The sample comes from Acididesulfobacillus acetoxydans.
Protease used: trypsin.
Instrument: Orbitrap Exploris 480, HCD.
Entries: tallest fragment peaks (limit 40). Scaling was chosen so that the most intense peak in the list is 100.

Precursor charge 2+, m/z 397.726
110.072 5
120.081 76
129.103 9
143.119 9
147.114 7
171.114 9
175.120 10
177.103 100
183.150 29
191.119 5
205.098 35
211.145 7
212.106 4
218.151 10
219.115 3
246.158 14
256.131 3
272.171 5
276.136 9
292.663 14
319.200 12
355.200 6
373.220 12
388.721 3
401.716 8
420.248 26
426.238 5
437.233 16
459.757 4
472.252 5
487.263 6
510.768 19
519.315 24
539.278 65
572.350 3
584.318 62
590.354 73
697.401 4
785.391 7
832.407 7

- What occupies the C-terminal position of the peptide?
  K (lysine).

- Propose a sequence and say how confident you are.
  GFAVTTAK
Conf.: 99%

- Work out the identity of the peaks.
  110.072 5 unknown
120.081 76 F immonium
129.103 9 y1-18
143.119 9 AV-28 internal
147.114 7 y1
171.114 9 AV internal
175.120 10 unknown
177.103 100 a2
183.150 29 unknown
191.119 5 FA-28 internal
205.098 35 b2
211.145 7 unknown
212.106 4 unknown
218.151 10 y2
219.115 3 FA internal
246.158 14 unknown
256.131 3 unknown
272.171 5 unknown
276.136 9 b3
292.663 14 unknown
319.200 12 y3
355.200 6 unknown
373.220 12 unknown
388.721 3 p-18(2+)
401.716 8 unknown
420.248 26 y4
426.238 5 unknown
437.233 16 unknown
459.757 4 unknown
472.252 5 unknown
487.263 6 unknown
510.768 19 unknown
519.315 24 y5
539.278 65 unknown
572.350 3 unknown
584.318 62 unknown
590.354 73 y6
697.401 4 unknown
785.391 7 unknown
832.407 7 unknown

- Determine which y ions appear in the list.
  y1, y2, y3, y4, y5 and y6.